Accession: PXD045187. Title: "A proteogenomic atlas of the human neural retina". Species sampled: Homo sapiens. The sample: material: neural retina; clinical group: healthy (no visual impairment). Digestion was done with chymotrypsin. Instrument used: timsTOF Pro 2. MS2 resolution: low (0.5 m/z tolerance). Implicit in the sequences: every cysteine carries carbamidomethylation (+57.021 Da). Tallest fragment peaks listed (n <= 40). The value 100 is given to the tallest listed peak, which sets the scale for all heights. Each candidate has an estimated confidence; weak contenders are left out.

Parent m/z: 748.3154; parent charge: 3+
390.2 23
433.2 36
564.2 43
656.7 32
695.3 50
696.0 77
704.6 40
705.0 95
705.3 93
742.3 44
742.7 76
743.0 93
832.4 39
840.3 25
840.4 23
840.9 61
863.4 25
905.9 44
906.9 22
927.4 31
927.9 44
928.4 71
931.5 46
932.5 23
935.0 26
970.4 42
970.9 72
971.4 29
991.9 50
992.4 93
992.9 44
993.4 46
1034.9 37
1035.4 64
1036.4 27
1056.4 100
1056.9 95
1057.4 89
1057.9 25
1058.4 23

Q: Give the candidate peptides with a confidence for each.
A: SSEEMMRECGDVSRAQEEL [secure]

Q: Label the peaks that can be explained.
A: 390.2 = y3, 433.2 = b4, 564.2 = b5, 656.7 = b11^2, 695.3 = b6, 705.0 = b18^3, 742.7 = precursor-H2O^3, 832.4 = y7, 840.3 = y14^2, 863.4 = b15^2, 905.9 = y15^2, 927.4 = b16^2, 931.5 = y8, 932.5 = y8+i, 970.9 = y16^2, 992.4 = b17^2, 1035.4 = y17^2, 1056.4 = b18^2